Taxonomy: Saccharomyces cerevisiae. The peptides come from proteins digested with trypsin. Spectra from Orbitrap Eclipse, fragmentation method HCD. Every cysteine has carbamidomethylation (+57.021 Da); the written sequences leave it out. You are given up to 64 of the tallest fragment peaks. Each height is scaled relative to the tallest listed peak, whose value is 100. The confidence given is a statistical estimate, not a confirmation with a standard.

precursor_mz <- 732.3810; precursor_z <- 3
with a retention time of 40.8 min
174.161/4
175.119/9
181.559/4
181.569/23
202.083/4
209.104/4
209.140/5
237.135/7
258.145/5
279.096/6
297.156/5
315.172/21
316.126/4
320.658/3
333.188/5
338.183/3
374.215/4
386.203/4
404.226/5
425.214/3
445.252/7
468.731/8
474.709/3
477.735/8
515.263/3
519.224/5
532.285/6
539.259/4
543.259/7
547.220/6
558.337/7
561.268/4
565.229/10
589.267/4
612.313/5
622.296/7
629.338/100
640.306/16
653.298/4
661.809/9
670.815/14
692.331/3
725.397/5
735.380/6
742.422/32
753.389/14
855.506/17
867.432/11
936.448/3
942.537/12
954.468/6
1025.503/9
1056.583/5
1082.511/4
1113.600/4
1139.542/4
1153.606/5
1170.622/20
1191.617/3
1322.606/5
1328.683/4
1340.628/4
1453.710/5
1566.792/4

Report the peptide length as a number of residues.
Number of residues: 22.

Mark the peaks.
175.119 = y1, 202.083 = internal-SN, 209.140 = a2, 237.135 = b2, 297.156 = internal-PQA, 315.172 = y6^2+, 316.126 = internal-GGNS, 320.658 = b6^2+, 333.188 = y3, 338.183 = b3, 386.203 = internal-LNSA, 404.226 = y4, 425.214 = b4, 468.731 = b9-H2O^2+, 477.735 = b9^2+, 515.263 = y5-NH3, 532.285 = y5, 539.259 = b5, 561.268 = b12-H2O^2+, 612.313 = y6-NH3, 622.296 = b6-H2O, 629.338 = y6, 640.306 = b6, 661.809 = b14-H2O^2+, 670.815 = b14^2+, 725.397 = y7-NH3, 735.380 = b7-H2O, 742.422 = y7, 753.389 = b7, 855.506 = y8, 867.432 = b8, 936.448 = b9-H2O, 942.537 = y9, 954.468 = b9, 1025.503 = b10, 1056.583 = y10, 1113.600 = y11, 1139.542 = b12, 1153.606 = y12-NH3, 1170.622 = y12, 1322.606 = b14-H2O, 1328.683 = y14, 1340.628 = b14, 1453.710 = b15, 1566.792 = b16

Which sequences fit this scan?
HVTSNTLNSAGGNSLLPQATGR
Probability: 99%
Other possibilities: none close

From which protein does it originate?
Proline-rich protein LAS17 (LAS17, Q12446), residues 361 to 382.

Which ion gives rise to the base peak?
m/z 629.338 is labelled y6, which refers to the last 6 residues (PQATGR), charge 1+.